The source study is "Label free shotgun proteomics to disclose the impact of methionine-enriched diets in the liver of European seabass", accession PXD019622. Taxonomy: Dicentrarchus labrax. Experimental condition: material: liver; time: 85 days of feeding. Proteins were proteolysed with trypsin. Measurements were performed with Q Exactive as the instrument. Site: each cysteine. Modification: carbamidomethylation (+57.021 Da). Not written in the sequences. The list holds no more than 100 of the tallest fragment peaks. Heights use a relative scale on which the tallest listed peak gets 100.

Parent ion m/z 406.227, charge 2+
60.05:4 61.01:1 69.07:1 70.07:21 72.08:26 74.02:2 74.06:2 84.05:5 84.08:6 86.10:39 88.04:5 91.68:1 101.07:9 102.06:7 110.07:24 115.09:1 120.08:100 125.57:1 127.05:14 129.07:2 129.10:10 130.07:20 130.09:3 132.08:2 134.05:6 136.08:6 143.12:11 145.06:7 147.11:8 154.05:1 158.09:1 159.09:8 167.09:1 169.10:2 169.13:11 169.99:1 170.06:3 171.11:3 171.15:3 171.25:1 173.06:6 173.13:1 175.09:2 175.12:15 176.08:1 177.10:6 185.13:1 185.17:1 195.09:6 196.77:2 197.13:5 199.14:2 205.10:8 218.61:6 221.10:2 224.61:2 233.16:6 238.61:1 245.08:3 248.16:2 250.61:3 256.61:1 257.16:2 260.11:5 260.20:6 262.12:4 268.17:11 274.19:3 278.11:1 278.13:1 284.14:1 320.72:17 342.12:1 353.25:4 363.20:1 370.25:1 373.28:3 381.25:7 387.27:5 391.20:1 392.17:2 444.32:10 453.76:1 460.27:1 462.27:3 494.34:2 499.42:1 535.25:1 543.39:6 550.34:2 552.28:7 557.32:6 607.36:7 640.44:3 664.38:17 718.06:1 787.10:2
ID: FGGYLVR (almost certain)
Monoisotopic mass: 810.4388 Da; Share of listed intensity explained: 40%; Bonds covered: 6 of 6; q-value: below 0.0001; Neutral mass: 810.439 Da
What each peak is: 175.12 y1; 274.19 y2; 387.27 y3; 550.34 y4; 607.36 y5; 664.38 y6; 205.10 b2; 262.12 b3; 158.09 y1-NH3; 257.16 y2-NH3; 370.25 y3-NH3; 177.10 a2; 278.11 int(GGY); 391.20 int(GGYL); 72.08 imm(V); 86.10 imm(L/I); 120.08 imm(F); 136.08 imm(Y)